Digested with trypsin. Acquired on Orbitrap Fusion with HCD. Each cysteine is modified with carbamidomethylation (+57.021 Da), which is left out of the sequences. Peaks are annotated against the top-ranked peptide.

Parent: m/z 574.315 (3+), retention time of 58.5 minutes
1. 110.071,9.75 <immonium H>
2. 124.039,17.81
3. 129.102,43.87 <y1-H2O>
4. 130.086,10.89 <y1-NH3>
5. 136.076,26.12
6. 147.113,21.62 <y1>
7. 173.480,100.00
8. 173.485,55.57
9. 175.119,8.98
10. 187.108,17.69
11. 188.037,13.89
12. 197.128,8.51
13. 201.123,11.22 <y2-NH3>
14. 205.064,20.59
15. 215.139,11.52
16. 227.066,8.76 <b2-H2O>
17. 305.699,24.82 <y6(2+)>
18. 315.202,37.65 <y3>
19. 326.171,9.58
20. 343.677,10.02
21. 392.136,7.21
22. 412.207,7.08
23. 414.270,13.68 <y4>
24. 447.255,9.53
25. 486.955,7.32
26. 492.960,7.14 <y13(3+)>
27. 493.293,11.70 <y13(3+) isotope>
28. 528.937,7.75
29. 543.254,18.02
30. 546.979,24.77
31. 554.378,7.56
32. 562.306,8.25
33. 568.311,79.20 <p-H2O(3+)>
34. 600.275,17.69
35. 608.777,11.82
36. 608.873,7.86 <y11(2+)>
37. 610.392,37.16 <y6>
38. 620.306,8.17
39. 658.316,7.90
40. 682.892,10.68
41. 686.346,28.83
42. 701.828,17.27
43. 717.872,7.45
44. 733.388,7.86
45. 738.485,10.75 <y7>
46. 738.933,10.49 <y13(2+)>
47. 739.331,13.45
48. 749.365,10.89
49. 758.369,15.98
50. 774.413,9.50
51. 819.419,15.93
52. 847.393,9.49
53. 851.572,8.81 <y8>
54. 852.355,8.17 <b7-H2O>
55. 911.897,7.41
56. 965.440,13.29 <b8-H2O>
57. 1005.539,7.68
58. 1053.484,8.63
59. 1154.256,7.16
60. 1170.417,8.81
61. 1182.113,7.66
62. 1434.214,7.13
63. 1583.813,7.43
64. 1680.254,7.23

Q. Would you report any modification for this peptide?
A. Yes. To be listed: oxidation on M4.

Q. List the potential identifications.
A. EDLM[Oxidation]EHVIKPVVPAK, confident